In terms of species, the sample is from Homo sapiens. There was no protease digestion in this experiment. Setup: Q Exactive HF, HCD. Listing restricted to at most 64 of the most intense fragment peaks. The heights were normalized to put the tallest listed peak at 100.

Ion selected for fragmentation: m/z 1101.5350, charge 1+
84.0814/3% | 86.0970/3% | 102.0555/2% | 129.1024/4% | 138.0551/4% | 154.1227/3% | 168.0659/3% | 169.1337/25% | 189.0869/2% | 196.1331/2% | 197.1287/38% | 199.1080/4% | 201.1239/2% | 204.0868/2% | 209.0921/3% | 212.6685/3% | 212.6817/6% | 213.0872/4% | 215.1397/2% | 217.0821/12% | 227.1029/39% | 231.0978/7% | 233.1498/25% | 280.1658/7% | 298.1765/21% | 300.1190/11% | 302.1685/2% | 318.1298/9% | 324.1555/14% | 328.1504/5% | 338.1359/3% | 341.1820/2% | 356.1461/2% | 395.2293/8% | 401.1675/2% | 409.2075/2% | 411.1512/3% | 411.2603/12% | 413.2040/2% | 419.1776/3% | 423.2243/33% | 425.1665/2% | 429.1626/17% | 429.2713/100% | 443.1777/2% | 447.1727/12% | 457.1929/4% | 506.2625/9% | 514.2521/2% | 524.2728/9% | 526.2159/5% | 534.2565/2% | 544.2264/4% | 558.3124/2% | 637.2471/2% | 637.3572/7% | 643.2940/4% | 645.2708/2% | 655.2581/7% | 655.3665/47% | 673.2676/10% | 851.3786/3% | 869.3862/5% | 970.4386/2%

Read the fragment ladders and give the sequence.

Neutral mass 1100.528 Da (precursor m/z 1101.5350, 1+).

y series, C-terminal residue first, counted from water plus a proton (19.018):
y2 233.1498: +214.1320 = possibly L/I + T (order not shown)
y4 429.2713: +196.1215 = possibly P + V (order not shown)
y5 558.3124: +129.0411 = E
y6 655.3665: +97.0541 = P
From the last y ion to the intact peptide (MH+): 446.17 = an unassigned stretch

b ions in order from the N-terminus, measured from a proton (1.007):
b2 217.0821: +216.0748 = possibly C + L/I, or D + T, or E + S (order not shown)
b3 318.1298: +101.0477 = T
b4 447.1727: +129.0429 = E
b5 544.2264: +97.0537 = P
b6 673.2676: +129.0412 = E
b8 869.3862: +196.1186 = possibly P + V (order not shown)
b9 970.4386: +101.0524 = T
The last b ion falls 113.09 short of MH+ minus water, which corresponds to L/I

So far the sequence reads {216.0748}TEPE{196.1186}TL, with masses in place of the unread parts. L stands for leucine or isoleucine, which have the same mass.

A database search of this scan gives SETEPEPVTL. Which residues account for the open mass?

Gap 216.0748 -> SE (216.075)
Gap 196.1186 -> PV (196.121)
Peptide mass: 1100.524 Da (calculated).

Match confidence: very high
Peak labels:
86.0970 immonium L/I
102.0555 immonium E
169.1337 int(PV-CO)
189.0869 a2
197.1287 int(PV)
199.1080 int(EP-CO)
201.1239 int(VT)
209.0921 int(EP-H2O)
213.0872 int(ET-H2O)
215.1397 y2-H2O
217.0821 b2
227.1029 int(EP)
231.0978 int(ET)
233.1498 y2
280.1658 int(PVT-H2O)
298.1765 int(PVT)
318.1298 b3
324.1555 int(PEP)
328.1504 int(TEP)
338.1359 int(EPE-H2O)
356.1461 int(EPE)
411.2603 y4-H2O
419.1776 a4
423.2243 int(PEPV)
429.2713 y4
447.1727 b4
457.1929 int(ETEP)
524.2728 int(PEPVT)
526.2159 b5-H2O
544.2264 b5
558.3124 y5
637.3572 y6-H2O
645.2708 a6
655.2581 b6-H2O
655.3665 y6
673.2676 b6
851.3786 b8-H2O
869.3862 b8
970.4386 b9